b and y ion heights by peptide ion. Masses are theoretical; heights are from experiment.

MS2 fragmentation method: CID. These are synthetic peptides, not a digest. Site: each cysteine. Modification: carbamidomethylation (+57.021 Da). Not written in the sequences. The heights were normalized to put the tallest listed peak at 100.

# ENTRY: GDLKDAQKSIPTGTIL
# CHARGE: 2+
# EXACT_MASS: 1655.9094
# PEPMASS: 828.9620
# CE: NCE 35
| m/z | rel. int. | label |
| :-: | :-: | :-: |
| 601.356 | 100.0 | y6 |
| 1056.568 | 95.0 | b10 |
| 742.938 | 93.0 | y14^2+ |
| 763.415 | 72.0 | b15^2+ |
| 1057.625 | 54.0 | y10 |
| 714.440 | 31.0 | y7 |
| 706.873 | 24.0 | b14^2+ |
| 728.357 | 18.0 | b7 |
| 801.472 | 16.0 | y8 |
| 1243.689 | 12.0 | y12 |
| 856.452 | 11.0 | b8 |
| 929.567 | 11.0 | y9 |
| 600.299 | 10.0 | b6 |
| 472.246 | 8.0 | b9^2+ |
| 686.396 | 8.0 | y13^2+ |
| 1128.662 | 8.0 | y11 |
| 529.262 | 6.0 | b5 |
| 656.349 | 5.0 | b13^2+ |
| 943.484 | 5.0 | b9 |
| 800.451 | 4.0 | y15^2+ |
| 627.838 | 3.0 | b12^2+ |
| 1254.669 | 3.0 | b12 |
| 414.235 | 2.0 | b4 |
| 622.348 | 2.0 | y12^2+ |
| 1153.621 | 2.0 | b11 |
| 1311.690 | 2.0 | b13 |
| 286.140 | 1.0 | b3 |
| 504.303 | 1.0 | y5 |
| 577.314 | 1.0 | b11^2+ |
| 1412.738 | 1.0 | b14 |

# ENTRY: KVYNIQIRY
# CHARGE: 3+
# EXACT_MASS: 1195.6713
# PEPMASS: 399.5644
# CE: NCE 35
| m/z | rel. int. | label |
| :-: | :-: | :-: |
| 451.266 | 100.0 | y3 |
| 579.325 | 70.0 | y4 |
| 505.277 | 60.0 | b4 |
| 373.713 | 59.0 | b6^2+ |
| 618.361 | 30.0 | b5 |
| 508.306 | 23.0 | b8^2+ |
| 290.166 | 20.0 | y4^2+ |
| 309.684 | 19.0 | b5^2+ |
| 346.708 | 19.0 | y5^2+ |
| 338.182 | 14.0 | y2 |
| 391.234 | 14.0 | b3 |
| 182.081 | 9.0 | y1 |
| 226.137 | 5.0 | y3^2+ |
| 228.171 | 5.0 | b2 |
| 253.142 | 5.0 | b4^2+ |
| 430.255 | 5.0 | b7^2+ |
| 485.261 | 4.0 | y7^2+ |
| 746.420 | 4.0 | b6 |
| 534.795 | 2.0 | y8^2+ |

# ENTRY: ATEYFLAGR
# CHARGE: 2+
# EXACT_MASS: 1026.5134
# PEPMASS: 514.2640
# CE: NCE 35
| m/z | rel. int. | label |
| :-: | :-: | :-: |
| 726.393 | 100.0 | y6 |
| 563.330 | 95.0 | y5 |
| 855.436 | 73.0 | y7 |
| 416.262 | 67.0 | y4 |
| 303.178 | 66.0 | y3 |
| 232.140 | 51.0 | y2 |
| 796.388 | 43.0 | b7 |
| 725.350 | 33.0 | b6 |
| 612.266 | 32.0 | b5 |
| 465.198 | 28.0 | b4 |
| 428.222 | 25.0 | y7^2+ |
| 175.119 | 14.0 | y1 |
| 478.745 | 14.0 | y8^2+ |
| 173.092 | 13.0 | b2 |
| 302.135 | 12.0 | b3 |
| 853.409 | 7.0 | b8 |
| 282.169 | 2.0 | y5^2+ |

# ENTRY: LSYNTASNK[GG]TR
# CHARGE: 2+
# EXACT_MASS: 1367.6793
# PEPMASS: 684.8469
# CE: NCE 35
| m/z | rel. int. | label |
| :-: | :-: | :-: |
| 719.379 | 100.0 | y5 |
| 790.417 | 81.0 | y6 |
| 584.789 | 64.0 | y9^2+ |
| 632.347 | 49.0 | y4 |
| 891.464 | 48.0 | y7 |
| 628.305 | 35.0 | y10^2+ |
| 1005.507 | 29.0 | y8 |
| 518.305 | 21.0 | y3 |
| 276.167 | 14.0 | y2 |
| 579.277 | 11.0 | b5 |
| 478.230 | 9.0 | b4 |
| 503.257 | 9.0 | y8^2+ |
| 650.314 | 9.0 | b6 |
| 1093.527 | 9.0 | b9 |
| 1194.575 | 8.0 | b10 |
| 1168.571 | 5.0 | y9 |
| 597.791 | 4.0 | b10^2+ |
| 446.236 | 2.0 | y7^2+ |
| 737.346 | 2.0 | b7 |
| 851.389 | 2.0 | b8 |
| 364.187 | 1.0 | b3 |

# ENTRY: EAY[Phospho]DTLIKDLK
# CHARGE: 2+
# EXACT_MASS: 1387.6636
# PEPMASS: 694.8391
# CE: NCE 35
| m/z | rel. int. | label |
| :-: | :-: | :-: |
| 260.197 | 100.0 | y2 |
| 503.319 | 51.0 | y4 |
| 616.403 | 35.0 | y5 |
| 830.535 | 25.0 | y7 |
| 375.224 | 18.0 | y3 |
| 594.799 | 18.0 | y9^2+ |
| 1129.481 | 18.0 | b9 |
| 729.487 | 12.0 | y6 |
| 630.318 | 10.0 | y10^2+ |
| 1242.565 | 8.0 | b10 |
| 945.562 | 6.0 | y8 |
| 559.144 | 5.0 | b4 |
| 773.275 | 5.0 | b6 |
| 886.359 | 5.0 | b7 |
| 621.786 | 3.0 | b10^2+ |
| 1014.454 | 3.0 | b8 |
| 1188.591 | 3.0 | y9 |
| 444.117 | 2.0 | b3 |
| 565.244 | 2.0 | b9^2+ |
| 660.191 | 2.0 | b5 |
| 415.771 | 1.0 | y7^2+ |
| 473.284 | 1.0 | y8^2+ |

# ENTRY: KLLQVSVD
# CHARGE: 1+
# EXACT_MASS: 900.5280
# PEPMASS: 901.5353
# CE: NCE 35
| m/z | rel. int. | label |
| :-: | :-: | :-: |
| 768.498 | 100.0 | b7 |
| 582.397 | 34.0 | b5 |
| 669.429 | 21.0 | b6 |
| 547.272 | 8.0 | y5 |
| 355.270 | 5.0 | b3 |
| 483.329 | 5.0 | b4 |
| 773.440 | 4.0 | y7 |
| 660.356 | 3.0 | y6 |
| 419.214 | 1.0 | y4 |

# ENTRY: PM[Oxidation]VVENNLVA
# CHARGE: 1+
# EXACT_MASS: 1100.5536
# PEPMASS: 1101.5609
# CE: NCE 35
| m/z | rel. int. | label |
| :-: | :-: | :-: |
| 1012.513 | 100.0 | b9 |
| 913.445 | 75.3 | b8 |
| 800.361 | 25.9 | b7 |
| 443.232 | 24.7 | b4 |
| 857.473 | 22.2 | y8 |
| 686.318 | 21.0 | b6 |
| 572.275 | 19.8 | b5 |
| 344.164 | 7.4 | b3 |
| 659.336 | 3.7 | y6 |
| 758.404 | 2.5 | y7 |

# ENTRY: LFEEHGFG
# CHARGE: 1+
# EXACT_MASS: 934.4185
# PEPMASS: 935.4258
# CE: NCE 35
| m/z | rel. int. | label |
| :-: | :-: | :-: |
| 860.394 | 100.0 | b7 |
| 713.325 | 52.0 | b6 |
| 656.304 | 49.0 | b5 |
| 417.188 | 16.0 | y4 |
| 546.231 | 13.0 | y5 |
| 675.273 | 6.0 | y6 |
| 822.342 | 4.0 | y7 |
| 390.202 | 2.0 | b3 |

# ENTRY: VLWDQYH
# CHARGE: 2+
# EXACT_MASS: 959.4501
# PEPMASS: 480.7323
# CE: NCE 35
| m/z | rel. int. | label |
| :-: | :-: | :-: |
| 748.305 | 100.0 | y5 |
| 213.160 | 27.0 | b2 |
| 374.656 | 18.0 | y5^2+ |
| 562.226 | 13.0 | y4 |
| 431.198 | 5.0 | y6^2+ |
| 399.239 | 4.0 | b3 |
| 447.199 | 3.0 | y3 |
| 861.389 | 3.0 | y6 |
| 319.140 | 2.0 | y2 |
| 514.266 | 2.0 | b4 |

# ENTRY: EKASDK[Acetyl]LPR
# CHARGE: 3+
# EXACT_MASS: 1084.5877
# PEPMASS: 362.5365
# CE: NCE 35
| m/z | rel. int. | label |
| :-: | :-: | :-: |
| 272.172 | 100.0 | y2 |
| 385.256 | 66.0 | y3 |
| 278.184 | 15.0 | y4^2+ |
| 136.589 | 8.0 | y2^2+ |
| 193.132 | 6.0 | y3^2+ |
| 407.719 | 4.0 | b7^2+ |
| 175.119 | 3.0 | y1 |
| 335.698 | 3.0 | y5^2+ |
| 129.576 | 2.0 | b2^2+ |
| 414.732 | 2.0 | y7^2+ |
| 478.780 | 2.0 | y8^2+ |
| 531.241 | 2.0 | b5 |

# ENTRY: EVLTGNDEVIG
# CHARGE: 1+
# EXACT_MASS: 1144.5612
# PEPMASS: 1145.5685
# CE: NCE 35
| m/z | rel. int. | label |
| :-: | :-: | :-: |
| 1070.536 | 100.0 | b10 |
| 957.452 | 78.0 | b9 |
| 729.341 | 16.0 | b7 |
| 917.457 | 15.0 | y9 |
| 804.373 | 11.0 | y8 |
| 858.384 | 11.0 | b8 |
| 703.326 | 4.0 | y7 |
| 500.271 | 2.0 | b5 |
| 614.314 | 1.0 | b6 |

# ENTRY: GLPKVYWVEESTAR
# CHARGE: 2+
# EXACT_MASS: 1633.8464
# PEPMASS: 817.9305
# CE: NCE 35
| m/z | rel. int. | label |
| :-: | :-: | :-: |
| 732.878 | 100.0 | y12^2+ |
| 1140.532 | 41.0 | y9 |
| 977.469 | 18.0 | y8 |
| 1239.600 | 18.0 | y10 |
| 791.389 | 10.0 | y7 |
| 495.329 | 8.0 | b5 |
| 692.321 | 8.0 | y6 |
| 658.392 | 5.0 | b6 |
| 563.278 | 4.0 | y5 |
| 644.832 | 4.0 | b11^2+ |
| 434.236 | 3.0 | y4 |
| 684.351 | 2.0 | y11^2+ |
| 789.420 | 2.0 | y13^2+ |
| 844.472 | 2.0 | b7 |
| 943.540 | 2.0 | b8 |
| 1072.583 | 2.0 | b9 |
| 1201.625 | 2.0 | b10 |
| 1367.695 | 2.0 | y11 |
| 1464.748 | 2.0 | y12 |

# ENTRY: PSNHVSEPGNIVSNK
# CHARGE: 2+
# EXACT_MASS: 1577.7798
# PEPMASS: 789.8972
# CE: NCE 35
| m/z | rel. int. | label |
| :-: | :-: | :-: |
| 1044.532 | 100.0 | y10 |
| 828.457 | 95.0 | y8 |
| 751.337 | 51.0 | b7 |
| 535.262 | 37.0 | b5 |
| 1143.600 | 27.0 | y11 |
| 1231.607 | 24.0 | b12 |
| 436.194 | 17.0 | b4 |
| 957.500 | 15.0 | y9 |
| 1132.538 | 15.0 | b11 |
| 348.188 | 12.0 | y3 |
| 447.256 | 10.0 | y4 |
| 697.855 | 10.0 | y13^2+ |
| 566.773 | 9.0 | b11^2+ |
| 622.294 | 8.0 | b6 |
| 640.833 | 8.0 | y12^2+ |
| 716.844 | 8.0 | b14^2+ |
| 1019.454 | 6.0 | b10 |
| 1280.659 | 6.0 | y12 |
| 731.405 | 5.0 | y7 |
| 741.371 | 5.0 | y14^2+ |
| 510.231 | 4.0 | b10^2+ |
| 560.340 | 4.0 | y5 |
| 1318.639 | 4.0 | b13 |
| 616.307 | 3.0 | b12^2+ |
| 261.156 | 2.0 | y2 |
| 299.135 | 2.0 | b3 |
| 453.209 | 2.0 | b9^2+ |
| 674.383 | 2.0 | y6 |
| 905.411 | 2.0 | b9 |
| 659.823 | 1.0 | b13^2+ |
| 848.390 | 1.0 | b8 |
| 1432.682 | 1.0 | b14 |

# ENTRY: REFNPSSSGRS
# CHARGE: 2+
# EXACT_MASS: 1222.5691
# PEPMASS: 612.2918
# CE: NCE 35
| m/z | rel. int. | label |
| :-: | :-: | :-: |
| 559.771 | 100.0 | b10^2+ |
| 547.262 | 89.4 | b4 |
| 677.321 | 68.1 | y7 |
| 938.433 | 44.7 | y9 |
| 1067.475 | 38.3 | y10 |
| 818.379 | 31.9 | b7 |
| 731.347 | 27.7 | b6 |
| 580.269 | 25.5 | y6 |
| 962.433 | 23.4 | b9 |
| 493.237 | 21.3 | y5 |
| 534.241 | 21.3 | y10^2+ |
| 905.411 | 21.3 | b8 |
| 286.151 | 19.2 | b2 |
| 322.661 | 8.5 | b5^2+ |
| 433.219 | 8.5 | b3 |
| 644.315 | 8.5 | b5 |
| 262.151 | 6.4 | y2 |
| 406.204 | 6.4 | y4 |
| 791.364 | 6.4 | y8 |
| 319.172 | 4.3 | y3 |
| 481.720 | 4.3 | b9^2+ |